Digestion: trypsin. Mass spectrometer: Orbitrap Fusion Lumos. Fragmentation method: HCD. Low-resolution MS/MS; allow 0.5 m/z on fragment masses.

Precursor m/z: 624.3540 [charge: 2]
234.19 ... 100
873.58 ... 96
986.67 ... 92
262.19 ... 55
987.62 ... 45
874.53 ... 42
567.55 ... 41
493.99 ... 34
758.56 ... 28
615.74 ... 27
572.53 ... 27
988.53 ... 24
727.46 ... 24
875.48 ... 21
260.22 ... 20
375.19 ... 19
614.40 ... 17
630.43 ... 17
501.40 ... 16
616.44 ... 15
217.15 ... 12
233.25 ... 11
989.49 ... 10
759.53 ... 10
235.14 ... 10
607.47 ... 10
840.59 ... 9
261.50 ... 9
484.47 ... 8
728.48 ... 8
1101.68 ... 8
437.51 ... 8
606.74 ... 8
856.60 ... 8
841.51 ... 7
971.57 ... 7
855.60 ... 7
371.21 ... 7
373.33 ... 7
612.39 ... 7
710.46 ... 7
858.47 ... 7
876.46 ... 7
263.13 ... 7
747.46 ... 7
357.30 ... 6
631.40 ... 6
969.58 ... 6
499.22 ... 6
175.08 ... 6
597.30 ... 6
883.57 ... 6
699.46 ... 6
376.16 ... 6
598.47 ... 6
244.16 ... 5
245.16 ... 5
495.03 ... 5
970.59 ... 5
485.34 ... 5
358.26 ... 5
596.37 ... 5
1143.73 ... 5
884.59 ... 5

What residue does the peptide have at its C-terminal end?
Lysine (K).

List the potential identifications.
NFIDKEQLLK
Confidence: 99%

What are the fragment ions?
ion	m/z
a2	234.19
b2-H2O	244.16
y2	260.22
b2	262.19
b3-H2O	357.30
y3	373.33
b3	375.19
b3 M+1	376.16
y7++	437.51
y8++	493.99
y4	501.40
y9++	567.55
y5-H2O	612.39
y5	630.43
y5 M+1	631.40
b6	747.46
y6	758.56
y6 M+1	759.53
y7-H2O	855.60
y7-NH3	856.60
b7-NH3	858.47
y7	873.58
y7 M+1	874.53
b7	875.48
b7 M+1	876.46
y8-NH3	969.58
b8-NH3	971.57
y8	986.67
y8 M+1	987.62
b9	1101.68

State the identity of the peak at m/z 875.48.
The m/z 875.48 peak is b7, meaning the first 7 residues (NFIDKEQ), charge 1+.

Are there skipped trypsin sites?
Yes, 1; the enzyme did not cut after K5.